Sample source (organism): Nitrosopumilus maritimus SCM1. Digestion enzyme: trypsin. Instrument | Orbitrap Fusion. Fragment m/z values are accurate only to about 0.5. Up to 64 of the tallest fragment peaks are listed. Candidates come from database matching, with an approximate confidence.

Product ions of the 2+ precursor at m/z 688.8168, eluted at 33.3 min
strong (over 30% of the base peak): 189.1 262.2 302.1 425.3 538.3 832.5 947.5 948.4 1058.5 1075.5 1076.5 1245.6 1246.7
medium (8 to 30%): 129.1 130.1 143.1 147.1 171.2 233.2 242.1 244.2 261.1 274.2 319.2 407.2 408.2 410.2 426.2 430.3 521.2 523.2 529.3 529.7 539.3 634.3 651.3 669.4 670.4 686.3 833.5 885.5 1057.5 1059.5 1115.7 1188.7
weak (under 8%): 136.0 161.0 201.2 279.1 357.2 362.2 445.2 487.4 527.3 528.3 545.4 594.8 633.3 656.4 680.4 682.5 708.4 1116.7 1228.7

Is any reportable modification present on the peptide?
No, there is none to report.

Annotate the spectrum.
147.1  y1+
262.2  y2+
425.3  y3+
538.3  y4+
669.4  y5+
832.5  y6+
947.5  y7+
1075.5  y8+
1188.7  y9+
594.8  y9++
1245.6  y10+
189.1  b2+
302.1  b3+
430.3  b4+
545.4  b5+
708.4  b6+
1115.7  b9+
129.1  y1-H2O+
244.2  y2-H2O+
407.2  y3-H2O+
408.2  y3-NH3+
651.3  y5-H2O+
1057.5  y8-H2O+
1058.5  y8-NH3+
529.3  y8-H2O++
1228.7  y10-NH3+
171.2  b2-H2O+
527.3  b5-H2O+
528.3  b5-NH3+
161.0  a2+
274.2  a3+
136.0  imm. Y
426.2  y3+ 13C
539.3  y4+ 13C
670.4  y5+ 13C
833.5  y6+ 13C
948.4  y7+ 13C
1059.5  y8-NH3+ 13C
1076.5  y8+ 13C
1116.7  b9+ 13C
1246.7  y10+ 13C

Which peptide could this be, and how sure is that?
  MGIQDYMLYDK (confident, 99%)

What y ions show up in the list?
y1, y2, y3, y4, y5, y6, y7, y8, y9 and y10.

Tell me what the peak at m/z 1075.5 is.
The signal at m/z 1075.5 corresponds to y8+, namely the last 8 residues (QDYMLYDK), charge 1+.